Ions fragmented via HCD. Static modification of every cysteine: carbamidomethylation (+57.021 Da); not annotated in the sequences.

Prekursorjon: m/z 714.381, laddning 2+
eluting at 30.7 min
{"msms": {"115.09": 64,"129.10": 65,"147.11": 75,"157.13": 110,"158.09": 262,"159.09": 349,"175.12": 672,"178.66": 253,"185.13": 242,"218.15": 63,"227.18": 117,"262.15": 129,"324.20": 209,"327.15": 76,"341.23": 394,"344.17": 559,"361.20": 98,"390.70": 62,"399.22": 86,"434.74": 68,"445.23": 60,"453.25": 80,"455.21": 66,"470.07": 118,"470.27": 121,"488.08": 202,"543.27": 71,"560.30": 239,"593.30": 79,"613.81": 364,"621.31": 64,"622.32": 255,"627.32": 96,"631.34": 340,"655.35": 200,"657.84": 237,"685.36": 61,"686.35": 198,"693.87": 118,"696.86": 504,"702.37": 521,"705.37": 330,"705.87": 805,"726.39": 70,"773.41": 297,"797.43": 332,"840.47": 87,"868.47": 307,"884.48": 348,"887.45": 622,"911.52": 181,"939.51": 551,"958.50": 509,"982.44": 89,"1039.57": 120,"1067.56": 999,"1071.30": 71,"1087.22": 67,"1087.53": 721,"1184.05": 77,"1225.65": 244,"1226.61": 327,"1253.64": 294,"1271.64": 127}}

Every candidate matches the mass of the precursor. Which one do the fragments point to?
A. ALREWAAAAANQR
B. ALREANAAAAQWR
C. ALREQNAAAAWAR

Answer: B
Ion matches (b and y): 9 for A, 23 for B and 9 for C.

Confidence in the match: 99%
Assigned peaks:
- 1067.56: b11+
- 705.87: parent-NH3++
- 1087.53: y10+
- 175.12: y1+
- 887.45: y8+
- 344.17: y2-NH3+
- 939.51: b10+
- 702.37: y6+
- 958.50: y9+
- 341.23: b3+
- 613.81: y11-NH3++
- 159.09: imm. W
- 631.34: y5+
- 797.43: b8+
- 705.37: parent-H2O++
- 1226.61: y11-NH3+
- 868.47: b9+
- 773.41: y7+
- 1253.64: b12+
- 158.09: y1-NH3+
- 622.32: y11++
- 1225.65: a12+
- 185.13: b2+
- 560.30: y4+
- 324.20: b3-NH3+
- 655.35: b6+
- 470.27: b4+
- 1039.57: a11+
- 157.13: a2+
- 361.20: y2+
- 627.32: b12++
- 840.47: a9+
- 399.22: b8++
- 453.25: b4-NH3+
- 543.27: y4-NH3+
- 726.39: b7+
- 434.74: b9++
- 390.70: b8-NH3++